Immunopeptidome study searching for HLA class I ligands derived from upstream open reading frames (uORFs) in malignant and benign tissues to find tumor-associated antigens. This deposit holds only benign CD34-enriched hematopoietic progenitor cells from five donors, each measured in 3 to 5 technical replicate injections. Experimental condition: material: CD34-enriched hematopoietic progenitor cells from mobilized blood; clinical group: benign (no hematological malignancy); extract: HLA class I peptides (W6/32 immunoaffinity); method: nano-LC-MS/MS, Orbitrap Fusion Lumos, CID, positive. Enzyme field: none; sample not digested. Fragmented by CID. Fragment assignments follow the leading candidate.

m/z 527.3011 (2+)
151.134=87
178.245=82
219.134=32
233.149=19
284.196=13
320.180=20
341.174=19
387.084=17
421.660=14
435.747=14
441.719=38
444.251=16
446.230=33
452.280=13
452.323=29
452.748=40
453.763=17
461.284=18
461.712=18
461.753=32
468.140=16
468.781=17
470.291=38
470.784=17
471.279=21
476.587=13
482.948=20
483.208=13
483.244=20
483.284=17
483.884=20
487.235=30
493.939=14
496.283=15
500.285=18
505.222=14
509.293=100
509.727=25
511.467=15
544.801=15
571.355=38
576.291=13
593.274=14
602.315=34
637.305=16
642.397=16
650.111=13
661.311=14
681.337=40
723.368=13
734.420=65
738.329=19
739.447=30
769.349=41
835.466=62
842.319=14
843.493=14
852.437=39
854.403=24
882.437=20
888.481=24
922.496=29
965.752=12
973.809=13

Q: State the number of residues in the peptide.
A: 9 residues in total.

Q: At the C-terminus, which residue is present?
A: L/I, leucine or isoleucine.

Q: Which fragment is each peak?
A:
219.13  y2 +SL
320.18  y3 +T
483.24  y4 +Y
571.36  b5
734.42  b6 +Y
835.47  b7 +T
922.50  b8 +S
461.75  b8^2
452.75  b8-18^2

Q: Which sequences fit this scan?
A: SIRTIYTSL 0.95

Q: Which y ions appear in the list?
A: y2, y3 and y4.

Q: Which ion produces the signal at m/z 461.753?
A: m/z 461.753 is assigned as b8^2, that is, the first 8 residues (SIRTIYTS), charge 2+.